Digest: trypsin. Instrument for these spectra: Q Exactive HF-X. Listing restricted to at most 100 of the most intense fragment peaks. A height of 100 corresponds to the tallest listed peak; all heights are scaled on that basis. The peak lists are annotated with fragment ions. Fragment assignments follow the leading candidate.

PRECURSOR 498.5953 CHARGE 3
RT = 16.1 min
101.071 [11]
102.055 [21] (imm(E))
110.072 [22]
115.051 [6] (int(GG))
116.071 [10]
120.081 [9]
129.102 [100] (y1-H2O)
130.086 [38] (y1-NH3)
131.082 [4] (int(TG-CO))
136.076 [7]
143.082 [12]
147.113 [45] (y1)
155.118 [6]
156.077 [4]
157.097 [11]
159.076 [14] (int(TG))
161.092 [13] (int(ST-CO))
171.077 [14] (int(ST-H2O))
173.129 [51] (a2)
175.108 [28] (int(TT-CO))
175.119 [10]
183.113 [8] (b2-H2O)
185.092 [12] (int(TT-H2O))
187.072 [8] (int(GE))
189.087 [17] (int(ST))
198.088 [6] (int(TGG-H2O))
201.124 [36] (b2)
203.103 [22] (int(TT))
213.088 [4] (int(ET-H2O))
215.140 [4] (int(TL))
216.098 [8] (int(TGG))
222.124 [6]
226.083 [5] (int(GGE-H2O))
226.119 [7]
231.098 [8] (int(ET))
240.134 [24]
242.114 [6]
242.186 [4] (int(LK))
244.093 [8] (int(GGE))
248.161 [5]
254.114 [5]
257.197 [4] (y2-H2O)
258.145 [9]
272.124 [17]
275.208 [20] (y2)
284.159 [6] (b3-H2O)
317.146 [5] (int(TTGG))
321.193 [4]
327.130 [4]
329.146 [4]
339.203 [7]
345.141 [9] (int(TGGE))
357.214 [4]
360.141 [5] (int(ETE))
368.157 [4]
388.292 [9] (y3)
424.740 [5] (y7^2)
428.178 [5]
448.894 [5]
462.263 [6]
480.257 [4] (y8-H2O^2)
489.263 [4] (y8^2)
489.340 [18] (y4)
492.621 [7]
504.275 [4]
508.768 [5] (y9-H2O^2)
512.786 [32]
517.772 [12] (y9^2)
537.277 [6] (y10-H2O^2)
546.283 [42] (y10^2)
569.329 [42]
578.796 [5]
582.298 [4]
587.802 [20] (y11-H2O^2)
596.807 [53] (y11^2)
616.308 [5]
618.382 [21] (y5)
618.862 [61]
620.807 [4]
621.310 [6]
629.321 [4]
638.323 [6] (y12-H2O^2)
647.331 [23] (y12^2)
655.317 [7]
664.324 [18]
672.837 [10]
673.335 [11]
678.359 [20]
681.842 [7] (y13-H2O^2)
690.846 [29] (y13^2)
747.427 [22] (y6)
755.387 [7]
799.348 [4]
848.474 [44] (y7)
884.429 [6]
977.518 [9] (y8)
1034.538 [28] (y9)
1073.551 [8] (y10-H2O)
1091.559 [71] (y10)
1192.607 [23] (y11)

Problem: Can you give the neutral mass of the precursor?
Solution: Subtract 1.00728 from the m/z and multiply the result by 3: 1492.764 Da.

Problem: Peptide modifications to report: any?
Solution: No.

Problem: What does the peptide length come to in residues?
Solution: 14 amino acid residues.

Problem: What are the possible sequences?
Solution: ISTTGGETEETLKK [99%]

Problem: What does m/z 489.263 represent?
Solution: Ion: y8^2. m/z: 489.263. Corresponds to the last 8 residues (ETEETLKK), charge 2+.

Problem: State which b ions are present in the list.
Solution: b2.